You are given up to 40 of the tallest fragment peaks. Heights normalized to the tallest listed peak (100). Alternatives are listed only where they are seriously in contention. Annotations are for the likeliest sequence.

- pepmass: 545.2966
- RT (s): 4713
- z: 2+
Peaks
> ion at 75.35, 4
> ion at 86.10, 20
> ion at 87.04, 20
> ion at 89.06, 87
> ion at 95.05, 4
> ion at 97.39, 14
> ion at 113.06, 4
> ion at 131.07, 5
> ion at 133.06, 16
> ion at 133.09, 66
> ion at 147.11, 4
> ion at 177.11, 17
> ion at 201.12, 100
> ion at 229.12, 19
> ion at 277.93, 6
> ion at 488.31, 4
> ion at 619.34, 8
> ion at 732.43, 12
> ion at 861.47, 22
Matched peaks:
86.10	immonium L/I
147.11	y1
201.12	a2
229.12	b2
619.34	y5
732.43	y6
861.47	y7
Top hit: DIELMDLLK
Estimated probability: 0.99
Other candidates: none close
Monoisotopic mass: 1088.5787 Da | Mass error: -0.1 ppm | Backbone bonds with an ion: 4 of 8 | Protein match: rDNA transcriptional regulator POL5 (POL5, P39985) | Stretches of unproven order: D1-I2, M5-L8

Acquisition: Sample organism: Saccharomyces cerevisiae. The study tests whether N-terminal acetyltransferases NatA, NatB and NatC bind translating ribosomes that make specific sets of proteins, especially mitochondrial precursors for NatC. Protein A-tagged catalytic subunits (Ard1p, Nat3p, Mak3p) were immunoprecipitated by selective translating ribosome affinity purification, with an untagged strain as control. Co-purified proteins were identified by label-free LC-MS/MS in two independent experiments. Sample details: strain: BY4741; material: cells; genotype: NAT3-protein A tagged; treatment: bait Nat3p (NatB); extract: IgG affinity purification of translating ribosomes (sel-TRAP). The peptides result from digestion with trypsin. MS/MS on Q Exactive, fragmentation by HCD.